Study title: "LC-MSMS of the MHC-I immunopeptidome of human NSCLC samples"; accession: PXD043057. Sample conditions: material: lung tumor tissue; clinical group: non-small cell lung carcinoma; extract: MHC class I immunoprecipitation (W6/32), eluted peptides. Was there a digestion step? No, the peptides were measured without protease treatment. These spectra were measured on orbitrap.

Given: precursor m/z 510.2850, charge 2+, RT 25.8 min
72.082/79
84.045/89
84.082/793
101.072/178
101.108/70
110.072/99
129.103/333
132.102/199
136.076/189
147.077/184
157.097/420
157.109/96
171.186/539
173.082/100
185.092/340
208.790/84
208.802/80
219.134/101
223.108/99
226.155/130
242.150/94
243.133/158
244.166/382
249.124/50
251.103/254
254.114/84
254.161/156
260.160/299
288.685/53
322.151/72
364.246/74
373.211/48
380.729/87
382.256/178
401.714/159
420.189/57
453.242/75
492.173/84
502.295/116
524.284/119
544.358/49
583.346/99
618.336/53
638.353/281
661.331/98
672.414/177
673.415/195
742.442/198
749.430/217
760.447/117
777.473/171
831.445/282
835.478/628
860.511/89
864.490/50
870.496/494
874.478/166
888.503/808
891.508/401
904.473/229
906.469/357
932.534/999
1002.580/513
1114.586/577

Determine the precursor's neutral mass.
Result 1018.555 Da; calc: (m/z − 1.00728) × 2.

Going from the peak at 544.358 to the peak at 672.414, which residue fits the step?
The peaks are 128.056 apart, matching glutamine (Q) with residue mass 128.059.

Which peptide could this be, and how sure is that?
SPYQRKAGL 99%

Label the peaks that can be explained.
84.045 = imm(Q-NH3), 84.082 = imm(K-NH3), 101.072 = imm(Q), 101.108 = imm(K), 132.102 = y_1, 136.076 = imm(Y), 157.097 = a_2, 185.092 = b_2, 242.150 = y_3-H2O, 260.160 = y_3, 544.358 = y_5, 672.414 = y_6, 831.445 = b_7, 835.478 = y_7, 932.534 = y_8
Probable co-eluting peptide: KPRPPPSQL (2+, m/z 510.30): 226.155 = b_2, 382.256 = b_3, 638.353 = y_6, 673.415 = b_6, 760.447 = b_7, 888.503 = b_8, 891.508 = y_8